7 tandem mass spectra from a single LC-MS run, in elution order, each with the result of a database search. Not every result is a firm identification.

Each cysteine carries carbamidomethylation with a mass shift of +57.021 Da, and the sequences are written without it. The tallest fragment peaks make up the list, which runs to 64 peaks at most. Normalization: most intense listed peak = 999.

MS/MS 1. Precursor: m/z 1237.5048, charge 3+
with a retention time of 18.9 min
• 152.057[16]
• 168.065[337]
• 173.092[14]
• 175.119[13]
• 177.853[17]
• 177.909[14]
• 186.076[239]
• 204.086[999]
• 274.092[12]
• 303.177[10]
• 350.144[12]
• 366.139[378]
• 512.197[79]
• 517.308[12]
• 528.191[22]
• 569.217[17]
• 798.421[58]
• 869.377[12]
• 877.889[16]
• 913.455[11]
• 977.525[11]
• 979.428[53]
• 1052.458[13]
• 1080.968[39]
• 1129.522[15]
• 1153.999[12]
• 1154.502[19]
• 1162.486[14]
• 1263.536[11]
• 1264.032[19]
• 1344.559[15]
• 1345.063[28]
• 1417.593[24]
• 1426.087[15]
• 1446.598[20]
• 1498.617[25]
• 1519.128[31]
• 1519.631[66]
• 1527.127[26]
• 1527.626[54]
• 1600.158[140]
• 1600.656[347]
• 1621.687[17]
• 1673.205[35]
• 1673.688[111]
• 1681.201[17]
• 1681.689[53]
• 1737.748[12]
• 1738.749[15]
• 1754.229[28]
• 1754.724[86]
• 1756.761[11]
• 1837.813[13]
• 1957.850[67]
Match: GYYNQSEDGSHTLQR, glycosylated (about 1956 Da of glycan, composition uncertain)
ID confidence: 0.90
Fragment matches: {"y1 +R": 175.119, "y2 +Q": 303.177, "y4 +TL": 517.308, "y7 +GSH": 798.421, "y8 +D": 913.455, "y10 +SE": 1129.522, "oxonium HexNAc-2H2O": 168.065, "oxonium HexNAc-H2O": 186.076, "oxonium HexNAc": 204.086, "oxonium HexHexNAc": 366.139, "oxonium HexHexNAcFuc": 512.197, "oxonium Hex2HexNAc": 528.191, "Y0^2": 877.889, "Y1^2": 979.428, "Y1+Fuc^2": 1052.458, "Y2^2": 1080.968, "Y2+Fuc^2": 1153.999, "Y1": 1957.850, "Y2+Fuc^2 iso1": 1154.502}

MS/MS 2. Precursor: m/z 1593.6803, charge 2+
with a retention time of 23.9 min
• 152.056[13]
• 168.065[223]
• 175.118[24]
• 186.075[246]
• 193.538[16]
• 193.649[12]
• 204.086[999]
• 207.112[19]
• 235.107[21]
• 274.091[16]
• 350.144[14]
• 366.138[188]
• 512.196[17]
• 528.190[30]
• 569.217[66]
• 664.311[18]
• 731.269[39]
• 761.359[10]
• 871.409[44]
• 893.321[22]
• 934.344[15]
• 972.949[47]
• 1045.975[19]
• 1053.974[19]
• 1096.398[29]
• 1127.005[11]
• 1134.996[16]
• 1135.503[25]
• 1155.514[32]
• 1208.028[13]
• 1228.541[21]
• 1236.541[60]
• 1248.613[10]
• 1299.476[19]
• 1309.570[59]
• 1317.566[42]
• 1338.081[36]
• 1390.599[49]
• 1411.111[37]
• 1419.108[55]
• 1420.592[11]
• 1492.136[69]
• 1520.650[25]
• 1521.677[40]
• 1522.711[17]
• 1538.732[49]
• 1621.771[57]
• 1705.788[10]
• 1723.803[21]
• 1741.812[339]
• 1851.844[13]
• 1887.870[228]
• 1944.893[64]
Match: AYVCGIQNSVSAN[+1647.6132]R
ID confidence: 0.90
Fragment matches: {"y1 +R": 175.118, "b2 +AY": 235.107, "b6": 664.311, "a2": 207.112, "oxonium HexNAc-2H2O": 168.065, "oxonium HexNAc-H2O": 186.075, "oxonium HexNAc": 204.086, "oxonium HexHexNAc": 366.138, "oxonium HexHexNAcFuc": 512.196, "oxonium Hex2HexNAc": 528.190, "Y1^2": 871.409, "Y2^2": 972.949, "Y2+Fuc^2": 1045.975, "Y3^2": 1053.974, "Y4^2": 1134.996, "Y0": 1538.732, "Y1": 1741.812, "Y1+Fuc": 1887.870, "Y2": 1944.893, "Y4^2 iso1": 1135.503}

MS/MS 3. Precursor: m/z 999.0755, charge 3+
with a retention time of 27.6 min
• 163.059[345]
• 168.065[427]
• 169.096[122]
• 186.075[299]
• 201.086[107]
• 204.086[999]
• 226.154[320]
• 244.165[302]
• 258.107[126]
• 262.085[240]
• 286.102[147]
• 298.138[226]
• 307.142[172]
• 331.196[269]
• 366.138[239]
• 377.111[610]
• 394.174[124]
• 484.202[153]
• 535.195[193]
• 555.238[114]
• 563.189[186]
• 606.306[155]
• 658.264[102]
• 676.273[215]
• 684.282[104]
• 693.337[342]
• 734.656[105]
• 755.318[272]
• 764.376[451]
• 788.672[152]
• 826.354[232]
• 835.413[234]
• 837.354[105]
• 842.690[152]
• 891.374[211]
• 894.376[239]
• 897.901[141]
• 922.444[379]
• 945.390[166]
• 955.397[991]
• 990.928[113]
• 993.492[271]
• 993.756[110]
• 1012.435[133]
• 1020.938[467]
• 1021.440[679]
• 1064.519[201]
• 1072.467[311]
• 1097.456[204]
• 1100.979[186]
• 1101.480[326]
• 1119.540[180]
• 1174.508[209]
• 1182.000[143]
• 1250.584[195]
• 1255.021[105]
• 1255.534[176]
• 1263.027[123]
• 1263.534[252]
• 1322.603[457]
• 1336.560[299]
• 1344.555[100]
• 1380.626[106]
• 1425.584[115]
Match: TCDWLPKPN[+1200.4280]MSASCK
ID confidence: 0.90
Fragment matches: {"y2 +CK": 307.142, "y3 +S": 394.174, "y8": 894.376, "b2 +TC": 262.085, "b3 +D": 377.111, "b4 +W": 563.189, "b5 +L": 676.273, "b5-H2O": 658.264, "b6-H2O": 755.318, "a4": 535.195, "oxonium HexNAc-2H2O": 168.065, "oxonium HexNAc-H2O": 186.075, "oxonium HexNAc": 204.086, "oxonium HexHexNAc": 366.138, "Y0^2": 897.901, "Y1+Fuc^2": 1072.467, "Y2^2": 1100.979, "Y3^2": 1182.000, "Y4^2": 1263.027, "Y2^2 iso1": 1101.480, "Y4^2 iso1": 1263.534}

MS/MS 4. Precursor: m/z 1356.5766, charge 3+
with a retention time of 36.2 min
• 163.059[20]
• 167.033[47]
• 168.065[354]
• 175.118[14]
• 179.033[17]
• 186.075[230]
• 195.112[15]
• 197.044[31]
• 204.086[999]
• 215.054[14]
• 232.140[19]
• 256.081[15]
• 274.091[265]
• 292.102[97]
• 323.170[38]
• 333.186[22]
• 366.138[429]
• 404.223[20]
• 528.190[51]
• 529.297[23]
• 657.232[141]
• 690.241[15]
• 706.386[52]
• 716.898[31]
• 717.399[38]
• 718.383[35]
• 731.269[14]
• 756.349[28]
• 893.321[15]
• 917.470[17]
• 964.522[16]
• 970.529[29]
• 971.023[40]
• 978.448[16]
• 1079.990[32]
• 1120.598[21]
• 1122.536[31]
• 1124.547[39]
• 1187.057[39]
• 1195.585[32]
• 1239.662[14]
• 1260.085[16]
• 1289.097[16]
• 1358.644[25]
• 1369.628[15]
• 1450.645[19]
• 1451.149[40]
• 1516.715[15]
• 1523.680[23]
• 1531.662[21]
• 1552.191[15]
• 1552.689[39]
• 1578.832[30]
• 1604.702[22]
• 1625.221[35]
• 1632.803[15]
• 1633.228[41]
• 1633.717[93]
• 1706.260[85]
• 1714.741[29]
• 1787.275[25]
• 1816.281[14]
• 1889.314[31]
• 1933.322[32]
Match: ITPNNN[+1897.6821]GTYACFVSNLATGR
ID confidence: 0.90
Fragment matches: {"y1 +R": 175.118, "y2 +G": 232.140, "y3 +T": 333.186, "y4 +A": 404.223, "y7 +SNL": 718.383, "y9 +FV": 964.522, "y10 +C": 1124.547, "y11 +A": 1195.585, "y12 +Y": 1358.644, "y14 +GT": 1516.715, "y18^2": 978.448, "oxonium HexNAc-2H2O": 168.065, "oxonium HexNAc-H2O": 186.075, "oxonium HexNAc": 204.086, "oxonium NeuAc-H2O": 274.091, "oxonium NeuAc": 292.102, "oxonium HexHexNAc": 366.138, "oxonium Hex2HexNAc": 528.190, "oxonium HexHexNAcNeuAc": 657.232, "Y1^2": 1187.057, "Y1+Fuc^2": 1260.085, "Y3^2": 1369.628, "Y4^2": 1450.645, "Y5^2": 1531.662, "Y4^2 iso1": 1451.149}

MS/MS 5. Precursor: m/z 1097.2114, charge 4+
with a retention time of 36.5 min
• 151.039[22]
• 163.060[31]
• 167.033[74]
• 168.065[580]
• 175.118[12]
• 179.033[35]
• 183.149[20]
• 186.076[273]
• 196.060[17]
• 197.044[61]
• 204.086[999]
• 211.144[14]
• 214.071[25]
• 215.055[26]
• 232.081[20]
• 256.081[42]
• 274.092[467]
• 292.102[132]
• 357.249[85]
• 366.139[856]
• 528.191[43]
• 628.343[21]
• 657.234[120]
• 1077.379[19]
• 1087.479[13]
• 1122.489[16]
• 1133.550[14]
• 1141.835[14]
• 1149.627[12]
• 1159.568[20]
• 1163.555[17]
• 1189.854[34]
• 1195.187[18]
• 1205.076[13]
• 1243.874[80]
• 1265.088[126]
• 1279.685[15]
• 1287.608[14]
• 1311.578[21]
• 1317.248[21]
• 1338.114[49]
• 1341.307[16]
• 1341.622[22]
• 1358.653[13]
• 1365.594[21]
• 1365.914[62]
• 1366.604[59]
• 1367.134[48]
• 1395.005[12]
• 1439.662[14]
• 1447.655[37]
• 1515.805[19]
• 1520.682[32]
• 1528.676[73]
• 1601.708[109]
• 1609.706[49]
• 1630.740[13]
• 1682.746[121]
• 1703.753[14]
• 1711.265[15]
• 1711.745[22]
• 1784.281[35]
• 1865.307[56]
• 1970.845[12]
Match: no confident match

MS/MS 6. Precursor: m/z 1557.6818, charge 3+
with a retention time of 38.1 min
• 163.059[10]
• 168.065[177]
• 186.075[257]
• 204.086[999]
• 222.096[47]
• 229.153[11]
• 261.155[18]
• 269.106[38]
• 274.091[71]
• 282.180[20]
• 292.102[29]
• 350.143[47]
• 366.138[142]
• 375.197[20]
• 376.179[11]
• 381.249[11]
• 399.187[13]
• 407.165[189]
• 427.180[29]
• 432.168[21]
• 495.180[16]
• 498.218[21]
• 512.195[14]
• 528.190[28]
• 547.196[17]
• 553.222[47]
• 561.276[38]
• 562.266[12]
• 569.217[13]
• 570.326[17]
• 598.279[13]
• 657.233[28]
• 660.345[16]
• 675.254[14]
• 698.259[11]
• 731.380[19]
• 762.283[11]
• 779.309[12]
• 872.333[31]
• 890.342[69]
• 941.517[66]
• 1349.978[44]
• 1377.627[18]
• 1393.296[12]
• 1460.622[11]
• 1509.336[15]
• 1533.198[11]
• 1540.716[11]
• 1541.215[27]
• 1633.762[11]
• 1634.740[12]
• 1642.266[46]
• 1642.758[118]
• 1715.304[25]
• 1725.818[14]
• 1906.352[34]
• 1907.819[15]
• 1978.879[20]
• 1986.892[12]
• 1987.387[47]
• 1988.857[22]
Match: MHYDQSQPPYYNVTAMNVPIAVWNGGK carrying about 1591 Da of N-glycan of unsettled composition
ID confidence: 0.90
Fragment matches: {"y3 +GGK": 261.155, "y4 +N": 375.197, "y5 +W": 561.276, "y6 +V": 660.345, "y7 +A": 731.380, "y9 +PI": 941.517, "b2 +MH": 269.106, "b3 +Y": 432.168, "b4 +D": 547.196, "b5 +Q": 675.254, "b6 +S": 762.283, "b7 +Q": 890.342, "b7-H2O": 872.333, "oxonium HexNAc-2H2O": 168.065, "oxonium HexNAc-H2O": 186.075, "oxonium HexNAc": 204.086, "oxonium HexHexNAc": 366.138, "oxonium HexHexNAcFuc": 512.195, "oxonium Hex2HexNAc": 528.190, "Y0^2": 1540.716, "Y1^2": 1642.266, "internal PIA": 282.180, "internal VPIA": 381.249, "Y0^2 iso1": 1541.215, "Y1^2 iso1": 1642.758}

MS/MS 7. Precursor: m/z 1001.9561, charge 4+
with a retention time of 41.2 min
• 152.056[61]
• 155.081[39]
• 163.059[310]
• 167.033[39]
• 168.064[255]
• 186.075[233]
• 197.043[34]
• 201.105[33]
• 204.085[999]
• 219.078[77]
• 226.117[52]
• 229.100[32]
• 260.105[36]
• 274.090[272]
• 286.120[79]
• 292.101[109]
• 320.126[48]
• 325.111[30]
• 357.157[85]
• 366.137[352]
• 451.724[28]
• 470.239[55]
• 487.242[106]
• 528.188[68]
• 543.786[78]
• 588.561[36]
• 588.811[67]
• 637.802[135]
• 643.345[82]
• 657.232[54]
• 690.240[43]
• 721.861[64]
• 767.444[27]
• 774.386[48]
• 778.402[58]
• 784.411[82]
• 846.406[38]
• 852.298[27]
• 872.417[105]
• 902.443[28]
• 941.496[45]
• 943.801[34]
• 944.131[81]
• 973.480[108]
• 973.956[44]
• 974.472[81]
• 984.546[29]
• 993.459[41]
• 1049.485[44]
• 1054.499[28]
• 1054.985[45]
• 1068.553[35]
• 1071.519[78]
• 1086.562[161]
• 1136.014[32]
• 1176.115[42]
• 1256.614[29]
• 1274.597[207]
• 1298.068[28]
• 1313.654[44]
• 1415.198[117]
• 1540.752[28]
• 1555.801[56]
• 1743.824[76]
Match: M[+15.9949]ATPLLMQALPMGALPQGPMQNATK carrying about 1378 Da of N-glycan of unsettled composition
ID confidence: 0.90
Fragment matches: {"y8": 846.406, "y9 +Q": 974.472, "y10 +P": 1071.519, "y15": 1540.752, "b2 +M[+15.9949]A": 219.078, "b3 +T": 320.126, "b6 +PLL": 643.345, "b7 +M": 774.386, "b8 +Q": 902.443, "b9 +A": 973.480, "b10 +L": 1086.562, "b15": 1555.801, "y10-NH3": 1054.499, "b2-CH4SO": 155.081, "b10-H2O": 1068.553, "oxonium HexNAc-2H2O": 168.064, "oxonium HexNAc-H2O": 186.075, "oxonium HexNAc": 204.085, "oxonium HexHexNAc": 366.137, "oxonium Hex2HexNAc": 528.188, "Y1^3": 943.801, "Y0^2": 1313.654, "Y1^2": 1415.198, "internal PM-CO": 201.105, "internal PQ": 226.117, "internal PM": 229.100, "internal MQ": 260.105, "internal PMG": 286.120, "internal PMQ": 357.157, "internal PMGAL": 470.239, "Y1^3 iso1": 944.131}

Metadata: Cleavage enzyme: trypsin. The spectra were recorded with HCD fragmentation.